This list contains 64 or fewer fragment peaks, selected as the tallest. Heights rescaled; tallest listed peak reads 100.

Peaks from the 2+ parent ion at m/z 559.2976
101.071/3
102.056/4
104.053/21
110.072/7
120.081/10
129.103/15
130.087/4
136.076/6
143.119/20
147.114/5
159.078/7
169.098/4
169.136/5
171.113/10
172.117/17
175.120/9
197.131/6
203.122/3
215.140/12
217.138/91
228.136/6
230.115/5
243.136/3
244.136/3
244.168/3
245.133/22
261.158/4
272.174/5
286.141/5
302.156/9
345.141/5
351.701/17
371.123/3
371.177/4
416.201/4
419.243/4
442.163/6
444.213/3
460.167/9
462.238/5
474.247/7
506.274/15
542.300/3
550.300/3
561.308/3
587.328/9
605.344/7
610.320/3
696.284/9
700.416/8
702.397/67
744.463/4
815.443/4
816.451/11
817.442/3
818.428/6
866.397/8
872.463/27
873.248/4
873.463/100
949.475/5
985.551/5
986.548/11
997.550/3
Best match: MIGNPVSFPR (0.99)
Elemental formula: C50H80N14O13S
Theoretical neutral mass: 1116.5750 Da
Explained intensity: 62%
Bonds covered: 9 of 9
Stretches of unproven order: none
Labelled peaks:
- y8, 873.463
- a2, 217.138
- y6, 702.397
- b2, 245.133
- imm(M), 104.053
- internal-IG-CO, 143.119
- y6 2+, 351.701
- y4, 506.274
- y9, 986.548
- internal-IG, 171.113
- imm(F), 120.081
- y5-H2O, 587.328
- y1, 175.120
- b3, 302.156
- y5, 605.344
- internal-PV, 197.131
- internal-PV-CO, 169.136
- y2, 272.174
- b4, 416.201
- y3, 419.243

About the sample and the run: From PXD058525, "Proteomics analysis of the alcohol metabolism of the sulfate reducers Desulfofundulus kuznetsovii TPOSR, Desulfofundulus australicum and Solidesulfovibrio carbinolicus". Sample conditions: material: cells; genotype: wild type; treatment: electron donor: methanol; dose: 20 mM; medium: sulfate basal medium with cobalt and vitamin B12; time: mid-exponential phase. Cleavage enzyme: trypsin. Tandem mass spectra were obtained on Orbitrap Exploris 480 by means of HCD fragmentation.